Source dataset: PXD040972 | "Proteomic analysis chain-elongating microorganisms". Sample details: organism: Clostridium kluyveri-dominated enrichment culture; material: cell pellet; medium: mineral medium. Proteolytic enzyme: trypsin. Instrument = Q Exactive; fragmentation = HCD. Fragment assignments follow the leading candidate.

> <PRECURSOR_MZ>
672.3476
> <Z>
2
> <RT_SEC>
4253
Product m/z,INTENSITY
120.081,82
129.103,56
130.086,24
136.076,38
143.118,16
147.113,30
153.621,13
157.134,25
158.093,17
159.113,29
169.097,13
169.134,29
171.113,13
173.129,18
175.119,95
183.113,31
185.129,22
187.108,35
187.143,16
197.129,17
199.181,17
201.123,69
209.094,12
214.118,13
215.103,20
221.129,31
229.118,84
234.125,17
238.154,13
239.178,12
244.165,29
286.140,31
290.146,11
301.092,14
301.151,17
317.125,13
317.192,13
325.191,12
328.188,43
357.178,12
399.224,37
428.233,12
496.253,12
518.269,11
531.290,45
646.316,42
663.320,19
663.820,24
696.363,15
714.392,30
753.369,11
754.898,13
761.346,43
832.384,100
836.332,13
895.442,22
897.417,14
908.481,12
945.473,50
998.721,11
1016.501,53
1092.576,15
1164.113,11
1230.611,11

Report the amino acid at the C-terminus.
Arginine (R).

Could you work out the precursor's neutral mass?
1342.681 Da, which is the difference m/z − 1.00728 multiplied by 2.

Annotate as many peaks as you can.
  175.119 y1
  290.146 y2
  531.290 y4
  646.316 y5
  761.346 y6
  832.384 y7
  945.473 y8
  1016.501 y9
  1230.611 y11
  229.118 b2
  328.188 b3
  399.224 b4
  158.093 y1-NH3
  201.123 a2
  143.118 int. VA-CO
  157.134 int. AI-CO
  171.113 int. VA
  185.129 int. AI
  187.108 int. DV-CO
  215.103 int. DV
  286.140 int. DVA
  357.178 int. DQL

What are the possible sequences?
IDVAIADDQLDR
Match probability: 0.90
Not ruled out: nothing close

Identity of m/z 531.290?
Identity of m/z 531.290: y4 - the last 4 residues (QLDR), charge 1+.

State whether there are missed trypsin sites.
None.